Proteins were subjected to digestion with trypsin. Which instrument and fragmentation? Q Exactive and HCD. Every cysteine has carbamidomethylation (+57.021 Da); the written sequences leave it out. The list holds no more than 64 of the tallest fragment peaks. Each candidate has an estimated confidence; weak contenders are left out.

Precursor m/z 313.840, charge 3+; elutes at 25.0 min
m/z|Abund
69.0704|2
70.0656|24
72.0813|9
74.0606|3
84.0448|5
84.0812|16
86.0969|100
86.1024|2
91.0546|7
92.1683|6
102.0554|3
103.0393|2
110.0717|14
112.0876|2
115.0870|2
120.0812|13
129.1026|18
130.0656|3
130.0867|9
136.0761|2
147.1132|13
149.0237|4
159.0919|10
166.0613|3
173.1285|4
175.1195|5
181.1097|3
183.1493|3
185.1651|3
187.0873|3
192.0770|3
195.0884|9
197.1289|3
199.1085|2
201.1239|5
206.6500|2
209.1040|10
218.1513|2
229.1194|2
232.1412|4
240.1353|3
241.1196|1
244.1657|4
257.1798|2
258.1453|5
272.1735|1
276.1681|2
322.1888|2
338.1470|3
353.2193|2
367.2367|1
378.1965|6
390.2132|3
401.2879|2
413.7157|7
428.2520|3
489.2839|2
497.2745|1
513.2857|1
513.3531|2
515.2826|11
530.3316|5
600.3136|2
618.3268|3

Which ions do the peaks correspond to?
y1 = 147.1132, y1(2+) = 74.0606, y3 = 390.2132, y4 = 489.2839, y5 = 618.3268, y6(2+) = 378.1965, y7(2+) = 413.7157, b3 = 322.1888, y1-H2O = 129.1026, y1-NH3 = 130.0867, y5-H2O = 600.3136, internal-AH-CO = 181.1097, internal-EV-CO = 201.1239, internal-AH = 209.1040, internal-EV = 229.1194, internal-AHE = 338.1470, imm(V) = 72.0813, imm(E-H2O) = 84.0448, imm(K-NH3) = 84.0812, imm(L/I) = 86.0969, imm(E) = 102.0554, imm(H) = 110.0717, imm(W) = 159.0919

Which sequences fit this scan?
LAHEVGWK [high, 99%]

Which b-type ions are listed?
b3.

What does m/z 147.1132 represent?
Ion: y1. m/z: 147.1132. Corresponds to the last residue (K), charge 1+.

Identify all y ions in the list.
y1, y3, y4, y5, y6 and y7.